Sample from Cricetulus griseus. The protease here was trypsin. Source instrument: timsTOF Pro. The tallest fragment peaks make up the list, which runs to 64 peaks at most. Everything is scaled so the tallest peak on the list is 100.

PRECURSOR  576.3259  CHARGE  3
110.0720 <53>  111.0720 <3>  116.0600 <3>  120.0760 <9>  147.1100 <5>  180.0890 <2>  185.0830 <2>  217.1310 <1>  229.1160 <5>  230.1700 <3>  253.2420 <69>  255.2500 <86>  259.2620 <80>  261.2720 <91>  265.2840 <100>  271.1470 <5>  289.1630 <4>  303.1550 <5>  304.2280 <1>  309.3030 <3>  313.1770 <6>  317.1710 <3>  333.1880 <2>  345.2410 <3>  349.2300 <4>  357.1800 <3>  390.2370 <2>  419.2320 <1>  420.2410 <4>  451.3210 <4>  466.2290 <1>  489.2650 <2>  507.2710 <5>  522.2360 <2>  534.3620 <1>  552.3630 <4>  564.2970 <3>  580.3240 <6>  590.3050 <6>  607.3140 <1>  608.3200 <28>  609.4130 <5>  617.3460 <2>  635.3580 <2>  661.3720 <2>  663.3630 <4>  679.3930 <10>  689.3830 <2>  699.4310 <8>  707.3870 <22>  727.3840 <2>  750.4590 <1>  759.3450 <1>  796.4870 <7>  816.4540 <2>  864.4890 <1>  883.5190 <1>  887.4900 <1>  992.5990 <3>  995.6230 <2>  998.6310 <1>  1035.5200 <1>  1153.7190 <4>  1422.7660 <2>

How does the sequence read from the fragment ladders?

Converting the precursor at m/z 576.3259 (3+) to neutral mass gives 1725.956 Da.

y-ion ladder, read starting at the C-terminus, from H2O plus a proton (19.018):
y1 451.3210: +432.3032 = K(+304.21)
y2 552.3630: +101.0420 = T
y3 699.4310: +147.0680 = F
y4 796.4870: +97.0560 = P
y5 883.5190: +87.0320 = S
Mass difference, last y ion to MH+: 843.44 = a gap, not read here

b-ion series, N-terminus onward, starting at 1.007 (a proton):
b1 420.2410: +419.2337 = D with the terminal +304.21
b2 507.2710: +87.0300 = S
b3 608.3200: +101.0490 = T
b4 707.3870: +99.0670 = V

From b 707.3870, y 883.5190 and the neutral mass: 137.06 = H

Sequence matched: [TMTpro]-DSTVHSPFTK[TMTpro] (theoretical mass 1725.955 Da).

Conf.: 0.99
Peak identities:
- imm H, 110.0720
- y4-NH3++, 390.2370
- b1, 420.2410
- y1, 451.3210
- b2-H2O, 489.2650
- b2, 507.2710
- y2, 552.3630
- a3, 580.3240
- b3-H2O, 590.3050
- b3, 608.3200
- a4, 679.3930
- b4-H2O, 689.3830
- y3, 699.4310
- b4, 707.3870
- y4, 796.4870
- y5, 883.5190